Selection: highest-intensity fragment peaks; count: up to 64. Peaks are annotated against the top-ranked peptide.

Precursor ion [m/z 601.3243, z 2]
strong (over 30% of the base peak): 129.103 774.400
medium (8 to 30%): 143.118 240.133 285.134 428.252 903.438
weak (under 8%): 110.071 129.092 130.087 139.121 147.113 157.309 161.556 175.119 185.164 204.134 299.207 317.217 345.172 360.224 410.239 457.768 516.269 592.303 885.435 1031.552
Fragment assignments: 147.113 [y1] | 360.224 [y3] | 774.400 [y7] | 903.438 [y8] | 1031.552 [y9] | 516.269 [y9^2] | 299.207 [b3] | 428.252 [b4] | 129.103 [y1-H2O] | 130.087 [y1-NH3] | 885.435 [y8-H2O] | 410.239 [b4-H2O] | 143.118 [a2]
Peptide: GLKEPSTENVK
Chance of being right: 0.99
PTMs: none
Chemical formula: C51H88N14O19
Intensity explained: 78%
Cleavages seen: 5 of 10

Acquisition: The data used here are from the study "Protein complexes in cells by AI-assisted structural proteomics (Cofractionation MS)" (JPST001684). Taxonomy: Bacillus subtilis subsp. subtilis str. 168. The sample: strain: 168. Digested with trypsin. MS/MS acquired on Q Exactive.